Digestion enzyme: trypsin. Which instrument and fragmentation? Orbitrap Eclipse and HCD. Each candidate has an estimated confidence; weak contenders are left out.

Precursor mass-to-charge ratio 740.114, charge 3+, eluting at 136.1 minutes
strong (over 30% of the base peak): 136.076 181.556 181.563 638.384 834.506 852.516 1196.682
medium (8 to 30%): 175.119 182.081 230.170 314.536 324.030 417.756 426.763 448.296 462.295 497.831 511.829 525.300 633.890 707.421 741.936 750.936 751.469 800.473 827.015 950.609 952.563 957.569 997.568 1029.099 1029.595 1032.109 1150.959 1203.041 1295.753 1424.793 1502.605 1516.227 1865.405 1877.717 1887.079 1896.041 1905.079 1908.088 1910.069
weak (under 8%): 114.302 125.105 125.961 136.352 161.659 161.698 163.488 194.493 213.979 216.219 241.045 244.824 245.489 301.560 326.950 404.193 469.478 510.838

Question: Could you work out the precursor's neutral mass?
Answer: 2217.320 Da, the result of (m/z minus 1.00728) times 3.

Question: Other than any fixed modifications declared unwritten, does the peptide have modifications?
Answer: Yes, this peptide has a TMTpro tag on the N-terminus and a TMTpro tag on K2.

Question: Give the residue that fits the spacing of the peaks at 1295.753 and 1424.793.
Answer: The residue matching the gap of 129.040 is glutamate (E), residue mass 129.043.

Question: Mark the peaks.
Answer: 175.12 = y1 | 952.56 = y8 | 1196.68 = y10 | 1295.75 = y11 | 1424.79 = y12 | 462.30 = b3(2+) | 511.83 = b4(2+) | 633.89 = b6(2+) | 707.42 = b7(2+) | 750.94 = b8(2+) | 800.47 = b9(2+) | 741.94 = b8-H2O(2+)

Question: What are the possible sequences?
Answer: [TMTpro]-GK[TMTpro]EVPFFSVLLFAR [very high]

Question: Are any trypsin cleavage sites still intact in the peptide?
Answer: Missed cleavages: 1; C-terminal to K2.

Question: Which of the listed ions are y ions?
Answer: y1, y8, y10, y11 and y12.

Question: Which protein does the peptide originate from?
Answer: Ubiquitin thioesterase otulin (OTULIN, Q96BN8), residues 250 to 263.